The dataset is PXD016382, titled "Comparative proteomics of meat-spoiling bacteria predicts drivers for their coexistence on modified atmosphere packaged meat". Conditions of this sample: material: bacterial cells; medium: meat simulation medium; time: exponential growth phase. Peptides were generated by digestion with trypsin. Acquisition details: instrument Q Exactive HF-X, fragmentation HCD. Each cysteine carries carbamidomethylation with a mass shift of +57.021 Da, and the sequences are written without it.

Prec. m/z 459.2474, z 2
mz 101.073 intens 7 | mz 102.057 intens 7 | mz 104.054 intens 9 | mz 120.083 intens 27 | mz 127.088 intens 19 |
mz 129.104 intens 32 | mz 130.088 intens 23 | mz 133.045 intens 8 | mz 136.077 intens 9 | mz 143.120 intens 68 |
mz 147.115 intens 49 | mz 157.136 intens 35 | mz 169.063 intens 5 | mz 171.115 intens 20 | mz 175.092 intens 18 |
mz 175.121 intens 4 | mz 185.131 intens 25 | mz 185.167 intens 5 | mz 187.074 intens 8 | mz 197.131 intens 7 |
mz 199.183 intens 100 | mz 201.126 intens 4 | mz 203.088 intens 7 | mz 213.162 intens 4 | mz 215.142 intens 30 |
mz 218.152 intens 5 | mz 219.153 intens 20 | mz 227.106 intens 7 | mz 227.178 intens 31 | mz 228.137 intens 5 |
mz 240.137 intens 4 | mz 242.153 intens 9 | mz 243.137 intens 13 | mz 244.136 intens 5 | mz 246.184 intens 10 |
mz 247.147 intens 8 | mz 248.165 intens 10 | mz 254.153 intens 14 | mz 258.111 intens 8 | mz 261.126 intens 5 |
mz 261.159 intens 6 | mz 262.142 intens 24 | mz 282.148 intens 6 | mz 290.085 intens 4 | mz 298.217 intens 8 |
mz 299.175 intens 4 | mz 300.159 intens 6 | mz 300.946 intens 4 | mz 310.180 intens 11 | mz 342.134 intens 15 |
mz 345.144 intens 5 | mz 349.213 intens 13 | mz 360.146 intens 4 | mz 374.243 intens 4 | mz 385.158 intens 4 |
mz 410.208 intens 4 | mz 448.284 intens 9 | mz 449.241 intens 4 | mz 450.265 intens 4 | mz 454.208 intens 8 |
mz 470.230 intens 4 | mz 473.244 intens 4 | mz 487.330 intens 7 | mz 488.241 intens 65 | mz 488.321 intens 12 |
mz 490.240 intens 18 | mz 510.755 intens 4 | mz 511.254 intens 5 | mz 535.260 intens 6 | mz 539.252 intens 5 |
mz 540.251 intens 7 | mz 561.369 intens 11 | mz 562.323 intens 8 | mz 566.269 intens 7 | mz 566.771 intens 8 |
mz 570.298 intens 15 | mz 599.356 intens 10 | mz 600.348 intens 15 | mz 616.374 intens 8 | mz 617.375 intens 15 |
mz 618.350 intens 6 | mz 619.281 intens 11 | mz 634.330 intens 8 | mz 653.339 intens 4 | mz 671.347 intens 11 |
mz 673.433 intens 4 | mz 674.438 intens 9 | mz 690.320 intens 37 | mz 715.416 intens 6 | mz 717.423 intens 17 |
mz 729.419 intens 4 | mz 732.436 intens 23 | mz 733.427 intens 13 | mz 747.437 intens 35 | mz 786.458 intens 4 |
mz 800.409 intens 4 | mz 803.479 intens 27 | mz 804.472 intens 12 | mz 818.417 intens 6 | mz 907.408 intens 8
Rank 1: VFTPYYK
Chance of being right: 90%
Modifications: none
Formula: C47H64N8O11
Precursor mass error: +11.7 ppm
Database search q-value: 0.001
Measured neutral mass: 916.480 Da
Order taken from the database: none
Explained peaks: y1 147.12, y1-H2O 129.10, imm(F) 120.08, y1-NH3 130.09, a2 219.15, y4 570.30, y5 671.35, y2 310.18, imm(Y) 136.08, b2 247.15, y6 818.42, y6-H2O 800.41, y3 473.24, y5-H2O 653.34